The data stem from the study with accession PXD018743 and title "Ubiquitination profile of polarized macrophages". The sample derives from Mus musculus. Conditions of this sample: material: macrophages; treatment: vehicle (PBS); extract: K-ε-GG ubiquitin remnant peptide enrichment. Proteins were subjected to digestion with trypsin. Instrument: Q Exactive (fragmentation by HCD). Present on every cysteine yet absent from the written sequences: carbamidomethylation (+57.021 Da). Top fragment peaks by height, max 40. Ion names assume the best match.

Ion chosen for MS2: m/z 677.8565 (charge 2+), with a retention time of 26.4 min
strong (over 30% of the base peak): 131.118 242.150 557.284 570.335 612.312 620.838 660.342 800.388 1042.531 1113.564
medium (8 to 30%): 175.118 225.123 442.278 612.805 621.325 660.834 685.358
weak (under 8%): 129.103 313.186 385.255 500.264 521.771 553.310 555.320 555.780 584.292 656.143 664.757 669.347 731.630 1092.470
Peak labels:
175.118	y1 +R
385.255	y3 +PI
442.278	y4 +G
570.335	y5 +Q
685.358	y6 +D
800.388	y7 +D
1042.531	y8 +K(+114.04)
521.771	y8++
1113.564	y9 +A
557.284	y9++
242.150	b2 +LQ
313.186	b3 +A
555.320	b4 +K(+114.04)
553.310	y5-NH3
612.312	y10-H2O++
612.805	y10-NH3++
225.123	b2-NH3
669.347	prec-NH3++
Match: LQAK(+114.04)DDQGPIR, 0.99
PTMs: a diglycine remnant of ubiquitin on K4 | Calculated mass: 1353.7001 Da | Precursor mass error: -1.2 ppm | Intensity explained: 72% | Organism: Mus musculus | Order not fixed by the main ion series: L1-Q2, P9-I10